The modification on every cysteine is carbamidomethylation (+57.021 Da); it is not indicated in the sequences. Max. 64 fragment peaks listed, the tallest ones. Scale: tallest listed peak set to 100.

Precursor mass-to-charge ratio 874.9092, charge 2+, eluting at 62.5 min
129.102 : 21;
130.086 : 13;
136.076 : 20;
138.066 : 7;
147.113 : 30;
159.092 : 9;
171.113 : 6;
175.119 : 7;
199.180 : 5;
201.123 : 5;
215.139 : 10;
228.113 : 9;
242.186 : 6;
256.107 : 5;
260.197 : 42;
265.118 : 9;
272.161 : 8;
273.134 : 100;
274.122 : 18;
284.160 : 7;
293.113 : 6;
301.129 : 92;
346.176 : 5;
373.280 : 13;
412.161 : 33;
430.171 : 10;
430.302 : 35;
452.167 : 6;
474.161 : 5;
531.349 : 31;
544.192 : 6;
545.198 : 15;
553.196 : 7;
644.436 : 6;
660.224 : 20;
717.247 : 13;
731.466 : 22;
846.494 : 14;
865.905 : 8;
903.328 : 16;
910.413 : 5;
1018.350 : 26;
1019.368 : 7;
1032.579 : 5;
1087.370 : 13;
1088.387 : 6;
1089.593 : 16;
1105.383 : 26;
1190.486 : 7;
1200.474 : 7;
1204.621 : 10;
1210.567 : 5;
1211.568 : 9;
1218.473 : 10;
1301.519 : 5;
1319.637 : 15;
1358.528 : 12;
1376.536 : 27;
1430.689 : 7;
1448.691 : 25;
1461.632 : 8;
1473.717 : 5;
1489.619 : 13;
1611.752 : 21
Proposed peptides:
* HYEDDGWDSLTGLLK	99%
Mods: none; Molecular formula: C78H113N19O27; Calculated monoisotopic mass: 1747.8053 Da; Precursor mass error: -0.8 ppm; Share of listed intensity explained: 88%; Species: Homo sapiens; Measured neutral mass: 1747.804 Da
Peaks accounted for:
m/z 273.134: a2
m/z 301.129: b2
m/z 260.197: y2
m/z 430.302: y4
m/z 412.161: b3-H2O
m/z 531.349: y5
m/z 147.113: y1
m/z 1376.536: b12
m/z 1105.383: b9
m/z 1018.350: b8
m/z 1448.691: y13
m/z 731.466: y7
m/z 129.102: y1-H2O
m/z 1611.752: y14
m/z 136.076: imm(Y)
m/z 660.224: b5
m/z 1089.593: y10
m/z 903.328: b7
m/z 1319.637: y12
m/z 545.198: b4
m/z 846.494: y8
m/z 1087.370: b9-H2O
m/z 717.247: b6
m/z 130.086: y1-NH3
m/z 373.280: y3
m/z 1489.619: b13
m/z 1358.528: b12-H2O
m/z 1218.473: b10
m/z 430.171: b3
m/z 215.139: int LT
m/z 1204.621: y11
m/z 159.092: imm(W)
m/z 265.118: int YE-CO
m/z 272.161: int LTG
m/z 1461.632: a13
m/z 865.905: p-H2O 2+
m/z 1430.689: y13-H2O
m/z 553.196: b9 2+
m/z 644.436: y6
m/z 242.186: y2-H2O
m/z 171.113: int GL
m/z 452.167: b7 2+
m/z 293.113: int YE
m/z 544.192: b9-H2O 2+
m/z 474.161: int DDGW
m/z 1032.579: y9
m/z 201.123: int SL

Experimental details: Sample source (organism): Homo sapiens. The sample: clinical group: histologically normal; time: adult; material: monocytes; extract: basic reversed-phase peptide fractionation; method: basic reversed-phase fractionation, LTQ Orbitrap Elite; fraction: 15. Tandem mass spectra were obtained by HCD.